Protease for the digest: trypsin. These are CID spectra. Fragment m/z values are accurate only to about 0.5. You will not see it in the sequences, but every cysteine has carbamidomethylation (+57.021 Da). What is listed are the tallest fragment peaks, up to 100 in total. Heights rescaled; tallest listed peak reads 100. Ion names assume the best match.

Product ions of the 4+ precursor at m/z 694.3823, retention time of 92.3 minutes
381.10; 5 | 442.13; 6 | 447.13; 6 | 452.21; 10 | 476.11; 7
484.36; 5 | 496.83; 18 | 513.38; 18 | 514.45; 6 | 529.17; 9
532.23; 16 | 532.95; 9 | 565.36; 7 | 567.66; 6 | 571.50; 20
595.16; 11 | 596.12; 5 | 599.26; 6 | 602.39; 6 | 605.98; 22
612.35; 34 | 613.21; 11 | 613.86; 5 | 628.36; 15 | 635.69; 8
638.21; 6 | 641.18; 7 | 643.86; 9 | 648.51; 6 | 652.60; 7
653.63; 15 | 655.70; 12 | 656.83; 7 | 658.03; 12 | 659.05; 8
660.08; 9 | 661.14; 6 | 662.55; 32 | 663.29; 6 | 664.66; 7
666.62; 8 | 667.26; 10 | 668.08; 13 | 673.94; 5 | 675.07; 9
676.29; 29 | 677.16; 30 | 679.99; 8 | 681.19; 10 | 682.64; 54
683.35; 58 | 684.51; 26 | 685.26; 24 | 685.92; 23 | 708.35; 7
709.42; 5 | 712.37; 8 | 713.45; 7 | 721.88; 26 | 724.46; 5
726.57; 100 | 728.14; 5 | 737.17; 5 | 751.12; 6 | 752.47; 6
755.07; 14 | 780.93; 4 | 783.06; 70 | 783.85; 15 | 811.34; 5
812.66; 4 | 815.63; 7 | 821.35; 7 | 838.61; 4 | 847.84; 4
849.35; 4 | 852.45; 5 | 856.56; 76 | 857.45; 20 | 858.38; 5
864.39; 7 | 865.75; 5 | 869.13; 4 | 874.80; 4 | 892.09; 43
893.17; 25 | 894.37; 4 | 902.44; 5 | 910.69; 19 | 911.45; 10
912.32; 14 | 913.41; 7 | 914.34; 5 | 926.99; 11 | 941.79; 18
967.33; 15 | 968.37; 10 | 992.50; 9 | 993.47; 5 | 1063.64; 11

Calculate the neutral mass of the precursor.
2773.500 Da, which is the difference m/z − 1.00728 multiplied by 4.

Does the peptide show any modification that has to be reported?
No.

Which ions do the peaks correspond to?
442.13 -> b4, 452.21 -> y4-H2O, 513.38 -> b5, 514.45 -> b5 M+1, 595.16 -> y16³⁺ or b6-NH3, 612.35 -> b6, 613.21 -> b6 M+1, 662.55 -> b13²⁺, 683.35 -> b7, 684.51 -> b7 M+1, 712.37 -> y6, 726.57 -> y13²⁺, 783.06 -> y14²⁺, 856.56 -> y15²⁺, 892.09 -> y16²⁺, 941.79 -> y17²⁺, 992.50 -> b10, 993.47 -> b10 M+1, 1063.64 -> b11

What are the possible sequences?
#1 ALQEAVAPIVAFLSSPQLVQELHADK [very high, 99%]

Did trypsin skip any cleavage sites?
None were missed.